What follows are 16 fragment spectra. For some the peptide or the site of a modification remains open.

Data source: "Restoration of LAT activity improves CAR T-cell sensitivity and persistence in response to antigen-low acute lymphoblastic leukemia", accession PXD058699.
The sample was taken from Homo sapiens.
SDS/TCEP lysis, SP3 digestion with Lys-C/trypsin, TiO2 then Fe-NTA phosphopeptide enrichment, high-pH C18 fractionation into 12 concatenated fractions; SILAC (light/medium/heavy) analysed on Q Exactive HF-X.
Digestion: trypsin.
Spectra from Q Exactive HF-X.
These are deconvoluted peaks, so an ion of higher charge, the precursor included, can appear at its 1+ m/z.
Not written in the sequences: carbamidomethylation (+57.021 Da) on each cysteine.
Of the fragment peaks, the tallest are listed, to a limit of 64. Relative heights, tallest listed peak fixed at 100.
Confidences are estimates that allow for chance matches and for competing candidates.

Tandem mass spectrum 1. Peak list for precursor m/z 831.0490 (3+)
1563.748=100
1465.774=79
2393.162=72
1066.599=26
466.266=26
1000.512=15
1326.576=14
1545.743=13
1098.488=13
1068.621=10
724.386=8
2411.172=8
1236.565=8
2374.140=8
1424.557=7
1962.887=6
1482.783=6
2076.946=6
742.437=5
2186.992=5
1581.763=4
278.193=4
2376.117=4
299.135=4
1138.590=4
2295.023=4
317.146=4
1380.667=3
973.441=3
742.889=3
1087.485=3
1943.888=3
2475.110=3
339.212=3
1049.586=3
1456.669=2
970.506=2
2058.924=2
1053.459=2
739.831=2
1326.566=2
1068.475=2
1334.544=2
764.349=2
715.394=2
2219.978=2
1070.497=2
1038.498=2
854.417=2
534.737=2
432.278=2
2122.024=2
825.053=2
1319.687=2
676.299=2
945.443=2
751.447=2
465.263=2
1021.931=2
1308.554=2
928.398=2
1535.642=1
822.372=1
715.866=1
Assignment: S(ph)LAPDR(+6)SDDEHDPLDNTSR(+6)PR(+6)
Assignment confidence: 70%
Alternatives: SLAPDR(+6)S(ph)DDEHDPLDNTSR(+6)PR(+6) (20%)
Too few site-determining ions to place the modification firmly.
Neutral mass: 2490.125 Da
Peak annotations (top candidate): 278.193 [y2], 715.394 [b7-H3PO4], 715.866 [y12-H2O^2], 742.437 [y6], 825.053 [prec-H2O^3], 928.398 [b8], 945.443 [b9-H3PO4], 1049.586 [y9-H2O], 1070.497 [y18^2], 1098.488 [b19-H2O^2], 1319.687 [y11], 1326.566 [b12-H3PO4], 1424.557 [b12], 1545.743 [y13-H2O], 1563.748 [y13], 2122.024 [y18-H2O]

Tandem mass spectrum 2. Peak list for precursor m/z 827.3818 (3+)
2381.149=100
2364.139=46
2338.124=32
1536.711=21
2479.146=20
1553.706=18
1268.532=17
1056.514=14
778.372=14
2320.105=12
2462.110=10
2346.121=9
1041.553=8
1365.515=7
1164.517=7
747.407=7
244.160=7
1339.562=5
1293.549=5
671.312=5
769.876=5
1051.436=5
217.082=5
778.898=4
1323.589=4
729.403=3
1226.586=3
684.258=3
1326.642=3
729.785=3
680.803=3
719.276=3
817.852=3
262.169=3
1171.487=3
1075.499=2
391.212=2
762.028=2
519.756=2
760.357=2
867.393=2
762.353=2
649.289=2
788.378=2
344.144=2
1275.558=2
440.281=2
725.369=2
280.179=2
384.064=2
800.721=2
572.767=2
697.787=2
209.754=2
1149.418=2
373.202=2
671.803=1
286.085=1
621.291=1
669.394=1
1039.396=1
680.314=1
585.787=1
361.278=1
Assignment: ER(+6)R(+6)EEQTDTS(ph)DGESVTHHIR(+6)
Assignment confidence: 55%
Alternatives: ER(+6)R(+6)EEQTDT(ph)SDGESVTHHIR(+6) (10%); ER(+6)R(+6)EEQT(ph)DTSDGESVTHHIR(+6) (5%); something unlisted (30%)
Too few site-determining ions to place the modification firmly.
Neutral mass: 2479.124 Da
Peak annotations (top candidate): 519.756 [b8-H2O^2], 669.394 [y5], 671.312 [b11-H3PO4^2], 1041.553 [y9], 1056.514 [b8], 1226.586 [b10-H3PO4], 1323.589 [y11], 1326.642 [y12-H3PO4]

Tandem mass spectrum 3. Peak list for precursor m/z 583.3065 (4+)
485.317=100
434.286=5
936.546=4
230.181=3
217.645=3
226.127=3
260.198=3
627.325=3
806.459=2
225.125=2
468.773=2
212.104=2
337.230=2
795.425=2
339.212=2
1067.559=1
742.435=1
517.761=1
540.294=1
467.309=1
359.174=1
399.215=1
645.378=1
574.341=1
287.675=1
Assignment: FAAHISPAQGSPK(+4)PPPAAS(ph)PGVR(+6)
Assignment confidence: 90%
Neutral mass: 2329.197 Da
Peak annotations: 217.645 [y4^2], 287.675 [y6-H3PO4^2], 337.230 [y3], 434.286 [y4], 468.773 [y10-H3PO4^2], 517.761 [y10^2], 540.294 [b5], 574.341 [y6-H3PO4], 627.325 [b6], 645.378 [y7-H3PO4], 742.435 [y8-H3PO4], 936.546 [y10-H3PO4]

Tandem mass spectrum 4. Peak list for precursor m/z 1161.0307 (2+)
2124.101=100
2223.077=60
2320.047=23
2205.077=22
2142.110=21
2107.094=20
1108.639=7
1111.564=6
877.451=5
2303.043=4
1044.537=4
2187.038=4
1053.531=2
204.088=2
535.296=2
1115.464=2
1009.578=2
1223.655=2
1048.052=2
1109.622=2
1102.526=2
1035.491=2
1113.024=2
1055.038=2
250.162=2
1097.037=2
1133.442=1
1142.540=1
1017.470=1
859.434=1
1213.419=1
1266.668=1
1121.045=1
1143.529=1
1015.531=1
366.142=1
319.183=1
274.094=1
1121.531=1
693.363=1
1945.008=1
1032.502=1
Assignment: SR(+6)S(ph)GSS(ph)QELDVK(+4)PSASPQER(+6)
Assignment confidence: 30%
Alternatives: SR(+6)S(ph)GS(ph)SQELDVK(+4)PSASPQER(+6) (30%); S(ph)R(+6)SGSS(ph)QELDVK(+4)PSASPQER(+6) (10%); SR(+6)SGS(ph)S(ph)QELDVK(+4)PSASPQER(+6) (10%); something unlisted (20%)
Too few site-determining ions to place the modification firmly.
Neutral mass: 2320.047 Da
Peak annotations (top candidate): 250.162 [b2], 319.183 [b3-H3PO4], 535.296 [y4], 693.363 [y6], 859.434 [y8-H2O], 877.451 [y8], 1009.578 [y9], 1108.639 [y10], 1115.464 [b10-H3PO4], 1213.419 [b10], 1223.655 [y11]

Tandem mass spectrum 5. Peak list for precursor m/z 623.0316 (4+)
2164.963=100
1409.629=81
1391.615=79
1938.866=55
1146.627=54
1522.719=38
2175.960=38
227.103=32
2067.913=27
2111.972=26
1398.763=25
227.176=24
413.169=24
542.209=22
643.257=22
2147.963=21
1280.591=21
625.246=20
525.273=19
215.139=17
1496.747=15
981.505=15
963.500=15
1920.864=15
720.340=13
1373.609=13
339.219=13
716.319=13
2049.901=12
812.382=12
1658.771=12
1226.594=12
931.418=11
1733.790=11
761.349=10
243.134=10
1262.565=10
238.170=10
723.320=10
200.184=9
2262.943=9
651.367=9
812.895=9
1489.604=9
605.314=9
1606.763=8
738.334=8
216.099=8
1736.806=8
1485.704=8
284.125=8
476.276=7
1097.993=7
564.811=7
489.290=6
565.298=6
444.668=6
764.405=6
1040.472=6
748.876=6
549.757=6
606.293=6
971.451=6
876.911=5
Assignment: LLPEGEETLES(ph)DDEK(+4)DEHTSK(+4)
Assignment confidence: 70%
Alternatives: LLPEGEET(ph)LESDDEK(+4)DEHTSK(+4) (25%)
Too few site-determining ions to place the modification firmly.
Neutral mass: 2488.097 Da
Peak annotations (top candidate): 215.139 [int(TL)], 227.103 [int(PE)], 227.176 [b2], 238.170 [y2], 243.134 [int(LE)], 284.125 [int(PEG)], 339.219 [y3], 413.169 [int(PEGE)], 476.276 [y4], 542.209 [int(PEGEE)], 605.314 [y5], 606.293 [y10^2], 643.257 [int(PEGEET)], 720.340 [y6], 812.382 [y14-H3PO4^2], 876.911 [y15-H3PO4^2], 963.500 [y8-H2O], 981.505 [y8], 1280.591 [y11-H3PO4], 1409.629 [y12-H3PO4], 1489.604 [y12-H2O], 1522.719 [y13-H3PO4], 1938.866 [y17-H3PO4], 2067.913 [y18-H3PO4], 2164.963 [y19-H3PO4], 2262.943 [y19]

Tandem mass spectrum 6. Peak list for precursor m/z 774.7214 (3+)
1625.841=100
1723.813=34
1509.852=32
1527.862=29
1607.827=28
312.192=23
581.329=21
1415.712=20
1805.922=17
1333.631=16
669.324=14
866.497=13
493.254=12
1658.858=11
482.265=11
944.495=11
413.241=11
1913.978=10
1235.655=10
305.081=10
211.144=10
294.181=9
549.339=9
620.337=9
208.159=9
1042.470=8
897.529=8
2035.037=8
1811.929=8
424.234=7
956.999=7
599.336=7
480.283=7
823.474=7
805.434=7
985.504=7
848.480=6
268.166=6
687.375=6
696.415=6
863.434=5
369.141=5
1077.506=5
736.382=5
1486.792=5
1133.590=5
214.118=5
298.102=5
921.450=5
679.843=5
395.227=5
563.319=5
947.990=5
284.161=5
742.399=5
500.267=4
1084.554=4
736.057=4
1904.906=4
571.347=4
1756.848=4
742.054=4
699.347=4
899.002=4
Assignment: TPITSVPLGPLASS(ph)PTK(+4)S(ph)SEGK(+4)
Assignment confidence: 65%
Alternatives: TPITSVPLGPLAS(ph)SPTK(+4)S(ph)SEGK(+4) (15%); TPITSVPLGPLASS(ph)PT(ph)K(+4)SSEGK(+4) (5%); TPITSVPLGPLASS(ph)PTK(+4)SS(ph)EGK(+4) (5%)
Too few site-determining ions to place the modification firmly.
Neutral mass: 2321.142 Da
Peak annotations (top candidate): 208.159 [y2], 211.144 [int(PI)], 268.166 [int(PLG)], 284.161 [int(SVP)], 294.181 [b3-H2O], 312.192 [b3], 395.227 [b4-H2O], 413.241 [b4], 424.234 [y4], 482.265 [b5-H2O], 493.254 [y5-H3PO4], 500.267 [b5], 549.339 [int(PLGPLA)], 571.347 [a6], 581.329 [b6-H2O], 599.336 [b6], 679.843 [y13-H3PO4^2], 742.054 [prec-H3PO4^3], 823.474 [y8-H3PO4], 848.480 [b9-H2O], 866.497 [b9], 921.450 [y8], 944.495 [b19-H3PO4^2], 956.999 [y19-H3PO4^2], 1077.506 [y10-H3PO4], 1415.712 [y14-H3PO4], 1625.841 [y16-H3PO4], 1723.813 [y16], 1811.929 [y18-H3PO4]

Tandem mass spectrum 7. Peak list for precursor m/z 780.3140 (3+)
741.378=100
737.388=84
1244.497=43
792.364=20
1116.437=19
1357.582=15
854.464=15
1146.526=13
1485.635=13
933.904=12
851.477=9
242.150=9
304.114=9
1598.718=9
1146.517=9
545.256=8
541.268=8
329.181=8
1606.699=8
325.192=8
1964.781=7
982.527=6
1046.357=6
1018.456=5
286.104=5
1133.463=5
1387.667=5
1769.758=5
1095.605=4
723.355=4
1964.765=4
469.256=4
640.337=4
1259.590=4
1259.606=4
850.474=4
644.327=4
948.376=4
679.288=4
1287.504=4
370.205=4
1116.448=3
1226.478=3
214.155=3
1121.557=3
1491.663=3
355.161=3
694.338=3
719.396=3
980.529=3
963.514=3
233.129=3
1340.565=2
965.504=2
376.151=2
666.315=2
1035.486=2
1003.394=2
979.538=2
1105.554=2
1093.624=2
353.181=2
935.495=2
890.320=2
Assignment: TSDAPYDS(ph)ADDWSEHISSSGK(+4)
Assignment confidence: 60%
Alternatives: TSDAPYDSADDWS(ph)EHISSSGK(+4) (25%); something unlisted (15%)
Too few site-determining ions to place the modification firmly.
Neutral mass: 2337.920 Da
Peak annotations (top candidate): 286.104 [b3-H2O], 304.114 [b3], 469.256 [y5], 719.396 [y7], 933.904 [y17-H3PO4^2], 1121.557 [y10], 1491.663 [y14-H3PO4], 1606.699 [y15-H3PO4], 1769.758 [y16-H3PO4], 1964.781 [y17]

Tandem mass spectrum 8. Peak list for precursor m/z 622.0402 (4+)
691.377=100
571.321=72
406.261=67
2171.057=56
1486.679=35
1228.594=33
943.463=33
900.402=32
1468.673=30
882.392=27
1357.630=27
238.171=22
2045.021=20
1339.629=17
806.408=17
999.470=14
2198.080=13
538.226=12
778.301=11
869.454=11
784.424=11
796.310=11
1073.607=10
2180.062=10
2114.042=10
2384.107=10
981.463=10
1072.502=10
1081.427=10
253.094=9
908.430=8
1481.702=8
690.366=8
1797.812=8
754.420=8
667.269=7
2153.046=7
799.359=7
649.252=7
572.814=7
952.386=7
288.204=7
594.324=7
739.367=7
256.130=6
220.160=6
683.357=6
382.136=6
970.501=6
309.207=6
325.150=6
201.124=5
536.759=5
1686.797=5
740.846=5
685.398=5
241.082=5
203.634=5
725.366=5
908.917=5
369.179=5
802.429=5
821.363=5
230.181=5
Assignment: TATS(ph)PK(+4)ETVEEGVEHDPGMPASK(+4)
Assignment confidence: 80%
Alternatives: TAT(ph)SPK(+4)ETVEEGVEHDPGMPASK(+4) (15%)
Too few site-determining ions to place the modification firmly.
Neutral mass: 2484.132 Da
Peak annotations (top candidate): 201.124 [int(TV)], 203.634 [y4^2], 220.160 [y2-H2O], 230.181 [int(PK(+4))], 238.171 [y2], 253.094 [int(HD)], 256.130 [b3-H2O], 309.207 [y3], 382.136 [int(EHD)], 406.261 [y4], 536.759 [y10^2], 594.324 [y6], 691.377 [y7], 799.359 [b7], 802.429 [b8-H3PO4], 806.408 [y8], 882.392 [b8-H2O], 900.402 [b8], 908.430 [y17^2], 943.463 [y9], 981.463 [b9-H2O], 999.470 [b9], 1072.502 [y10], 1228.594 [y12], 1339.629 [y13-H2O], 1357.630 [y13], 1468.673 [y14-H2O], 1486.679 [y14], 1686.797 [y16], 1797.812 [y17-H2O], 2045.021 [y19], 2114.042 [y20-H3PO4], 2384.107 [y22]

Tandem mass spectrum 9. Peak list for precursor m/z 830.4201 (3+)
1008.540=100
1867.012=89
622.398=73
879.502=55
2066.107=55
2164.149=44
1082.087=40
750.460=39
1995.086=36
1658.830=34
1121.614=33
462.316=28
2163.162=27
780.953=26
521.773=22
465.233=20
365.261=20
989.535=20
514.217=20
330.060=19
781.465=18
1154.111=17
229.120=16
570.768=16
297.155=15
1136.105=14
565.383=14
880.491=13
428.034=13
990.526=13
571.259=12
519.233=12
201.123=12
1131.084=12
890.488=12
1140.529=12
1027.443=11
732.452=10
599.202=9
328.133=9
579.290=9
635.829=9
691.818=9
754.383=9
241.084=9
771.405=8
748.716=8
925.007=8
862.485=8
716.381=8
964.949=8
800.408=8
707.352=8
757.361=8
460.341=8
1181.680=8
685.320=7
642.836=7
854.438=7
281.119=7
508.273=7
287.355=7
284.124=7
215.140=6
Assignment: LDPAQSAS(ph)R(+6)ENLLEEQGSIALR(+6)
Assignment confidence: 90%
Alternatives: LDPAQS(ph)ASR(+6)ENLLEEQGSIALR(+6) (10%)
Too few site-determining ions to place the modification firmly.
Neutral mass: 2488.238 Da
Peak annotations (top candidate): 201.123 [a2], 229.120 [b2], 284.124 [int(DPA)], 297.155 [int(PAQ)], 365.261 [y3], 565.383 [y5], 571.259 [b10^2], 579.290 [b11-H3PO4^2], 622.398 [y6], 635.829 [b12-H3PO4^2], 732.452 [y7-H2O], 750.460 [y7], 754.383 [y20^3], 862.485 [y8-NH3], 879.502 [y8], 890.488 [y16-H3PO4^2], 990.526 [y9-H2O], 1008.540 [y9], 1082.087 [y20-H3PO4^2], 1121.614 [y10], 1131.084 [y20^2], 1867.012 [y17-H3PO4], 1995.086 [y18-H3PO4], 2066.107 [y19-H3PO4], 2163.162 [y20-H3PO4], 2164.149 [y20-H3PO4 13C]

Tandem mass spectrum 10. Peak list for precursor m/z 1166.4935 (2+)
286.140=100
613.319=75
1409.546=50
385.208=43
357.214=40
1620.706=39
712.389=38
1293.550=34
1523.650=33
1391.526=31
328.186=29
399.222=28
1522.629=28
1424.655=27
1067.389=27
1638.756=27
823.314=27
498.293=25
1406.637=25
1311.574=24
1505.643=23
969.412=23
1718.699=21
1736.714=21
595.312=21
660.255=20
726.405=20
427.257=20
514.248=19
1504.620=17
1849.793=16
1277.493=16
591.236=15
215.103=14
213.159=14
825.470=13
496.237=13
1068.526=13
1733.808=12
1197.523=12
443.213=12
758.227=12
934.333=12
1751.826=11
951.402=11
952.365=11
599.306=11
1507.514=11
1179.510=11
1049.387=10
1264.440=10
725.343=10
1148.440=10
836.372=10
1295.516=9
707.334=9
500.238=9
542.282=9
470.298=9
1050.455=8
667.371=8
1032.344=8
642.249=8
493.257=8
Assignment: VADVLDVLNEVDEYS(ph)GSS(ph)EK(+4)
Assignment confidence: 65%
Alternatives: VADVLDVLNEVDEYS(ph)GS(ph)SEK(+4) (30%)
Too few site-determining ions to place the modification firmly.
Neutral mass: 2330.972 Da
Peak annotations (top candidate): 213.159 [int(VL)], 215.103 [int(DV)], 286.140 [b3], 328.186 [int(DVL)], 357.214 [a4], 385.208 [b4], 399.222 [int(ADVL)], 427.257 [int(VLDV)], 443.213 [int(DVLD)], 470.298 [a5], 493.257 [y5-H3PO4], 498.293 [b5], 591.236 [y5], 595.312 [b6-H2O], 613.319 [b6], 660.255 [y6-H3PO4], 712.389 [b7], 758.227 [y6], 823.314 [y7-H3PO4], 825.470 [b8], 952.365 [y8-H3PO4], 1067.389 [y9-H3PO4], 1264.440 [y10], 1409.546 [y12-H3PO4], 1507.514 [y12], 1522.629 [y13-H3PO4], 1736.714 [y15-H3PO4], 1849.793 [y16-H3PO4]

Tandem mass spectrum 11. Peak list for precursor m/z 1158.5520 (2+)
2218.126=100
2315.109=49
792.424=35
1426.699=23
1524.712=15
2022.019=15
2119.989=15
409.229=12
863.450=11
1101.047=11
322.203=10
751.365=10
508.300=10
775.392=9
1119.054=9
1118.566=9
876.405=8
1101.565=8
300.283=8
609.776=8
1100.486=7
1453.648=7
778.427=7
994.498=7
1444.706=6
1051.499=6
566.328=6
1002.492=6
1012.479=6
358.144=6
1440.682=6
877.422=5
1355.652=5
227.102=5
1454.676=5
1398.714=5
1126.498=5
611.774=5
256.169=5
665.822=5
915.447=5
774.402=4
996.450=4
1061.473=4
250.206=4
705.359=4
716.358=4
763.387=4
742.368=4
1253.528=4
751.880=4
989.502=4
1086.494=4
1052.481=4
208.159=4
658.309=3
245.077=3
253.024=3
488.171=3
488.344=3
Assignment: R(+6)YT(ph)VVGNPYWMAPEMLNGK(+4)
Assignment confidence: 90%
Neutral mass: 2315.089 Da
Peak annotations: 208.159 [y2], 322.203 [y3], 358.144 [int(PEM)], 409.229 [b3-H3PO4], 508.300 [b4-H3PO4], 566.328 [y5], 774.402 [y7-H2O], 775.392 [y7-NH3], 778.427 [b7-H3PO4], 792.424 [y7], 863.450 [y8], 876.405 [b7], 994.498 [y9], 1355.652 [b11-H3PO4], 1426.699 [b12-H3PO4], 1440.682 [y12], 1453.648 [b11]

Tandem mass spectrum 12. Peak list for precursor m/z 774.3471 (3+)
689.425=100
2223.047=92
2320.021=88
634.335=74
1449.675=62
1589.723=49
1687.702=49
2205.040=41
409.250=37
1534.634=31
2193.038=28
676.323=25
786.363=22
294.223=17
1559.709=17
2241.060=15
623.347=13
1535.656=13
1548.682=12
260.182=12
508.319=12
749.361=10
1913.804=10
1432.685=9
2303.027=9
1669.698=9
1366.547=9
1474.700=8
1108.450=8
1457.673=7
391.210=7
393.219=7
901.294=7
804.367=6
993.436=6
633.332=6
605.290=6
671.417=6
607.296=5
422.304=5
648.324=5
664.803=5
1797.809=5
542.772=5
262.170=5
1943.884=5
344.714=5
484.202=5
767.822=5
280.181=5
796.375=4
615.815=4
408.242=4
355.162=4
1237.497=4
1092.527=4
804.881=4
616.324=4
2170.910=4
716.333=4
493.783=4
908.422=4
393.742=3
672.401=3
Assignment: R(+6)PR(+6)PST(ph)PAEEDEDDPEQEK(+4)
Assignment confidence: 50%
Alternatives: R(+6)PR(+6)PS(ph)TPAEEDEDDPEQEK(+4) (45%)
Too few site-determining ions to place the modification firmly.
Neutral mass: 2320.019 Da
Peak annotations (top candidate): 260.182 [b2], 262.170 [y2-H2O], 280.181 [y2], 355.162 [int(PEQ)], 391.210 [y3-NH3], 393.742 [b7-H3PO4^2], 408.242 [y3], 422.304 [b3], 484.202 [int(PEQE)], 493.783 [b9-H3PO4^2], 542.772 [b9^2], 607.296 [b10^2], 615.815 [b11-H3PO4^2], 616.324 [y5-H2O], 634.335 [y5], 664.803 [b11^2], 689.425 [b6-H3PO4], 749.361 [y6], 767.822 [y13^2], 908.422 [b16-H3PO4^2], 993.436 [y8], 1108.450 [y9], 1237.497 [y10], 1366.547 [y11], 1457.673 [b12], 1474.700 [b13-H3PO4], 1534.634 [y13], 1589.723 [b14-H3PO4], 1669.698 [b14-H2O], 1687.702 [b14], 1913.804 [b16], 1943.884 [b17-H3PO4], 2170.910 [b18]

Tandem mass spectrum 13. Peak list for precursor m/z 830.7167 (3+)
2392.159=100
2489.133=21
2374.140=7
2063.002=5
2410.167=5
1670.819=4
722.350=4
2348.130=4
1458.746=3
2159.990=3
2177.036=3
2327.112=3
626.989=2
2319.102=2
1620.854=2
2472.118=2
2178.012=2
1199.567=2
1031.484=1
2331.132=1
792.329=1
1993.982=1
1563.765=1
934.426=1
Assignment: TLDS(ph)DEER(+6)PR(+6)PAPPDWSHMR(+6)
Assignment confidence: 60%
Alternatives: T(ph)LDSDEER(+6)PR(+6)PAPPDWSHMR(+6) (30%)
Too few site-determining ions to place the modification firmly.
Neutral mass: 2489.128 Da
Peak annotations (top candidate): 722.350 [y5], 934.426 [y7], 1031.484 [y8], 1199.567 [y10], 1458.746 [y12], 1620.854 [y13], 1670.819 [b15-H3PO4], 1993.982 [y16], 2063.002 [y17-H3PO4], 2178.012 [y18-H3PO4]

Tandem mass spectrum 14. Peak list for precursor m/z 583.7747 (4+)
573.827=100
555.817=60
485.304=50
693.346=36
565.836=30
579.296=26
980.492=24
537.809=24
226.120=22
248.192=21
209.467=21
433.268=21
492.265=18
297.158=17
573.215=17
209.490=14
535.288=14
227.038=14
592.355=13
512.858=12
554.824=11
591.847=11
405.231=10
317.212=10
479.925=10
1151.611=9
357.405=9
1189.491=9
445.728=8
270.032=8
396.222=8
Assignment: S(ph)R(+6)SSS(ph)PGK(+4)PQAVSSLNSSHSR(+6)
Assignment confidence: 30%
Alternatives: SR(+6)SS(ph)S(ph)PGK(+4)PQAVSSLNSSHSR(+6) (20%); SR(+6)S(ph)SS(ph)PGK(+4)PQAVSSLNSSHSR(+6) (20%); S(ph)R(+6)SS(ph)SPGK(+4)PQAVSSLNSSHSR(+6) (10%); something unlisted (20%)
Too few site-determining ions to place the modification firmly.
Neutral mass: 2331.070 Da
Peak annotations (top candidate): 405.231 [y3], 492.265 [y4], 573.215 [b5-H3PO4], 579.296 [y5], 693.346 [y6], 980.492 [y9]

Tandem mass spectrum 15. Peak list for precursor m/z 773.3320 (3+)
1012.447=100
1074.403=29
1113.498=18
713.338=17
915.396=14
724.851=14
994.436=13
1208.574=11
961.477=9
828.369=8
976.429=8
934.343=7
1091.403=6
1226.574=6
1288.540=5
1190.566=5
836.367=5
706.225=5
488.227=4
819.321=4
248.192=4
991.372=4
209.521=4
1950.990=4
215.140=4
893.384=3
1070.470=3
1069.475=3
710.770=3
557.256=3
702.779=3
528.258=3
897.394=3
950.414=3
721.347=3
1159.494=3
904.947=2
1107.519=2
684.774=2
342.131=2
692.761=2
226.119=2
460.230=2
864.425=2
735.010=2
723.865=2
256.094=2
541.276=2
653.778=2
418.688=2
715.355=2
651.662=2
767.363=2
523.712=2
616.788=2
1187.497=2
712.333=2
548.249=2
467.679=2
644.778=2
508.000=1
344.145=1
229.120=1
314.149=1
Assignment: R(+6)SS(ph)ECLDGTLTPSDGQSMER(+6)
Assignment confidence: 50%
Alternatives: R(+6)S(ph)SECLDGTLTPSDGQSMER(+6) (45%)
Too few site-determining ions to place the modification firmly.
Neutral mass: 2316.974 Da
Peak annotations (top candidate): 215.140 [int(TL)], 229.120 [int(LD)], 418.688 [b7-H3PO4^2], 467.679 [b7^2], 528.258 [y4], 548.249 [y10-H2O^2], 557.256 [y10^2], 644.778 [b11-H2O^2], 653.778 [b11^2], 706.225 [b5], 713.338 [y6], 721.347 [b6-H3PO4], 819.321 [b6], 828.369 [y7], 836.367 [b7-H3PO4], 893.384 [b8-H3PO4], 897.394 [y8-H2O], 915.396 [y8], 934.343 [b7], 991.372 [b8], 994.436 [b9-H3PO4], 1012.447 [y9], 1074.403 [b9-H2O], 1107.519 [b10-H3PO4], 1113.498 [y10], 1159.494 [prec^2], 1187.497 [b10-H2O], 1208.574 [b11-H3PO4], 1226.574 [y11], 1288.540 [b11-H2O]

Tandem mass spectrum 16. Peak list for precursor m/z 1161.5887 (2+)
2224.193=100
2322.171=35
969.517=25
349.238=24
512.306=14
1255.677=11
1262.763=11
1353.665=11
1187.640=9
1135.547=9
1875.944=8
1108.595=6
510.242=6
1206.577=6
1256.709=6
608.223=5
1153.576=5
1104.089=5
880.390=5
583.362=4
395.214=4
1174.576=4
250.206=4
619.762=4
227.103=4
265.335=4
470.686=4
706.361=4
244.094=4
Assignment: R(+6)YS(ph)DLTTLVAFPSSSVYPTK(+4)
Assignment confidence: 90%
Neutral mass: 2321.163 Da
Peak annotations: 349.238 [y3], 395.214 [b3-H3PO4], 510.242 [b4-H3PO4], 512.306 [y4], 608.223 [b4], 969.517 [y9], 1108.595 [b10-H3PO4], 1135.547 [b9], 1187.640 [y11], 1206.577 [b10], 1255.677 [b11-H3PO4], 1353.665 [b11], 1875.944 [b17-H3PO4], 2322.171 [prec]